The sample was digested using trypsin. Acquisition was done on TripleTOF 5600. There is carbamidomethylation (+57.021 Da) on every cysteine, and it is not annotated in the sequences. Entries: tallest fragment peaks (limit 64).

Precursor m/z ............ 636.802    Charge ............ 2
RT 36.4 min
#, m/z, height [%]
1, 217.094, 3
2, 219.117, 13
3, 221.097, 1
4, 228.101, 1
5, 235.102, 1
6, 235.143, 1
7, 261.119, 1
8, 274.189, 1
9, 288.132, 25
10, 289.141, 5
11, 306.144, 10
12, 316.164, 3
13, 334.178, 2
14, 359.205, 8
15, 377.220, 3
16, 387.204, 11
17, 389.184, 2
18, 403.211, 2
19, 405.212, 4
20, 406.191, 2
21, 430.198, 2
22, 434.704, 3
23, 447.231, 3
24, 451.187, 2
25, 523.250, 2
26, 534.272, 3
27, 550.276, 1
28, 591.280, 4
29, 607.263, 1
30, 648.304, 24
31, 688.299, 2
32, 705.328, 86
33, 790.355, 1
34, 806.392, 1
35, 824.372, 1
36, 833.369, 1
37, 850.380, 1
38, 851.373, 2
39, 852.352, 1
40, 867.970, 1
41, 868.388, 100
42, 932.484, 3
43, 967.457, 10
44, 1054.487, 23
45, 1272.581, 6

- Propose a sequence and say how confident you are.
  AFSVYGGGSGGGTR (confidence 99%)

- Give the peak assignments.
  {"868.388": "y10", "705.328": "y9", "288.132": "b3-H2O", "648.304": "y8", "1054.487": "y12", "387.204": "b4-H2O", "306.144": "b3", "967.457": "y11", "405.212": "b4", "591.280": "y7", "434.704": "y10^2", "447.231": "y5", "377.220": "a4", "316.164": "y3-NH3", "688.299": "y9-NH3", "430.198": "y5-NH3", "334.178": "int(FSV)", "850.380": "y10-H2O"}